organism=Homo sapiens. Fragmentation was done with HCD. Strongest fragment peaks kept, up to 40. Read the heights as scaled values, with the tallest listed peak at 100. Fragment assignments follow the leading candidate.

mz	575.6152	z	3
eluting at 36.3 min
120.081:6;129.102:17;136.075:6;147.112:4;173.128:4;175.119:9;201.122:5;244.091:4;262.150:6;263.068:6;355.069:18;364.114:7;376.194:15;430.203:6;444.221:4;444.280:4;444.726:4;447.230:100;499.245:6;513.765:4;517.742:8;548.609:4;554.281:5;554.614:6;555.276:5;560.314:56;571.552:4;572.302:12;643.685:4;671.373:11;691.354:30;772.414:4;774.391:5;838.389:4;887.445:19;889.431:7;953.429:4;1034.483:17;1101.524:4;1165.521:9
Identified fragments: 175.119 = y1+, 262.150 = y2+, 376.194 = y3+, 447.230 = y4+, 560.314 = y5+, 691.354 = y6+, 838.389 = y7+, 953.429 = y8+, 572.302 = b5+, 671.373 = b6+, 772.414 = b7+, 887.445 = b8+, 444.221 = b8++, 1034.483 = b9+, 517.742 = b9++, 1165.521 = b10+, 430.203 = y4-NH3+, 774.391 = y7-CH4SO+, 555.276 = b5-NH3+, 1101.524 = b10-CH4SO+, 554.281 = precursor-CH4SO+++, 173.128 = SL-CO internal, 201.122 = SL internal, 244.091 = DQ internal, 263.068 = DM[Oxidation] internal, 364.114 = TDM[Oxidation] internal, 444.726 = b8++ iso1, 554.614 = precursor-CH4SO+++ iso1
Putative peptide: KSLDQVTDM[Oxidation]MIANSR - 0.99
Elemental formula: C69H121N21O26S2 | Calculated mass: 1723.8233 Da | Precursor mass error: +0.3 ppm | Protein match: Partitioning defective 6 homolog beta (PARD6B, Q9BYG5) | Observed mass: 1723.824 Da